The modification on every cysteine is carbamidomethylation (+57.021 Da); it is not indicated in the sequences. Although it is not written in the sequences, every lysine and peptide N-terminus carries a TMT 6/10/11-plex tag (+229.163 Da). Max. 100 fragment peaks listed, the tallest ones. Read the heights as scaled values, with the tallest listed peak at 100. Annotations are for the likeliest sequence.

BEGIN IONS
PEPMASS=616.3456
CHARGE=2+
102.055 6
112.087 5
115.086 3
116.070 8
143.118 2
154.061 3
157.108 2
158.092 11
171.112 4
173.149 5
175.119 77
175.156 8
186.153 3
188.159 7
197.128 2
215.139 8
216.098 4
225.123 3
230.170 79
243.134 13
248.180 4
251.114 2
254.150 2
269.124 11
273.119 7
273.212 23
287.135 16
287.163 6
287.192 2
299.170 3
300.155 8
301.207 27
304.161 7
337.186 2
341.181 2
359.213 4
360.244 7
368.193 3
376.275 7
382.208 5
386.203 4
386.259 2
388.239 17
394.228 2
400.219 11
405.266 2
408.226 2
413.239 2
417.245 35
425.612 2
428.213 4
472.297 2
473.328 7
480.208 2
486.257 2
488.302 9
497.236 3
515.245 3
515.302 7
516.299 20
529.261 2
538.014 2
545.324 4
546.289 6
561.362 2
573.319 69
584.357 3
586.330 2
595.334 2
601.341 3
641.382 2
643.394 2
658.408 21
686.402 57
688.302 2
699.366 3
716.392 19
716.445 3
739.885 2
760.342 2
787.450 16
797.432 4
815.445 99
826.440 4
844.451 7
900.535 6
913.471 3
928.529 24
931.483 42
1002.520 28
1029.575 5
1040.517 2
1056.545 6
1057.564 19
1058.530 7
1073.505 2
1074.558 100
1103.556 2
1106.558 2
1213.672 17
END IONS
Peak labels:
mz,ion
175.119,y1
304.161,y2
417.245,y3
546.289,y4
716.392,y6
844.451,y7
931.483,y8
301.207,b1
388.239,b2
516.299,b3
573.319,b4
686.402,b5
815.445,b6
928.529,b7
1057.564,b8
157.108,y1-H2O
158.092,y1-NH3
287.135,y2-NH3
400.219,y3-NH3
529.261,y4-NH3
699.366,y6-NH3
826.440,y7-H2O
913.471,y8-H2O
797.432,b6-H2O
273.212,a1
360.244,a2
488.302,a3
545.324,a4
658.408,a5
787.450,a6
900.535,a7
1029.575,a8
143.118,internal GL-CO
171.112,internal GL
215.139,internal LE-CO
216.098,internal SQ
225.123,internal LE-H2O
243.134,internal LE
273.119,internal SQG
299.170,internal QGL
300.155,internal GLE
386.203,internal SQGL
413.239,internal GLEL
428.213,internal QGLE
102.055,imm. E
112.087,imm. R-NH3
230.170,whole tag
Top hit: ASQGLELER, probability 99%
Formula: C49[13C]4H91N14[15N]O18 | Error: -0.4 ppm | Bond coverage: 8 of 8 | Source protein: Collagen alpha-1(XVIII) chain (Col18a1, P39061) | Taxon: Mus musculus | Neutral mass: 1230.677 Da

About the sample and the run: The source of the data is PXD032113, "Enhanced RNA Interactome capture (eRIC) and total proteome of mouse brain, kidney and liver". Sampled organism(s): Mus musculus. The sample: strain: C57BL/6J; genotype: wild type. Proteolytic enzyme: trypsin. Analysis was carried out on Orbitrap Fusion Lumos.